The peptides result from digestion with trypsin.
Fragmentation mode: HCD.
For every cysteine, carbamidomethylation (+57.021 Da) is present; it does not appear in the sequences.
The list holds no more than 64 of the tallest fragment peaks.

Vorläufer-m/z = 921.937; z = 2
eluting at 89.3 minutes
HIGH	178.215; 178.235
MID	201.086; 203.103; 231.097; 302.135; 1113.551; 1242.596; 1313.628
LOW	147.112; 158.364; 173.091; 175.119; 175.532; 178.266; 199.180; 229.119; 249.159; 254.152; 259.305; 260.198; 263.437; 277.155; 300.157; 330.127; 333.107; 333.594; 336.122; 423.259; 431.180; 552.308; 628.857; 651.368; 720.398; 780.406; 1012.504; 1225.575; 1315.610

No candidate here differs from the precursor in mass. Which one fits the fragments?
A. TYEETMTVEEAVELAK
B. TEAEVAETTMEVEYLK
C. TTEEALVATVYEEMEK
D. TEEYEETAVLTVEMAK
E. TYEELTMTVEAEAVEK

TEAEVAETTMEVEYLK, option B. b and y ions with a match: 1 for A, 13 for B, 2 for C, 2 for D and 1 for E.

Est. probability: 99%
Fragment matches: 147.112 is y1; 260.198 is y2; 423.259 is y3; 552.308 is y4; 651.368 is y5; 780.406 is y6; 1012.504 is y8; 1113.551 is y9; 1242.596 is y10; 1313.628 is y11; 231.097 is b2; 302.135 is b3; 431.180 is b4; 1225.575 is y10-NH3; 203.103 is a2; 173.091 is internal EA-CO; 201.086 is internal EA; 229.119 is internal EV; 249.159 is internal YL-CO; 277.155 is internal YL; 300.157 is internal AEV; 330.127 is internal EAE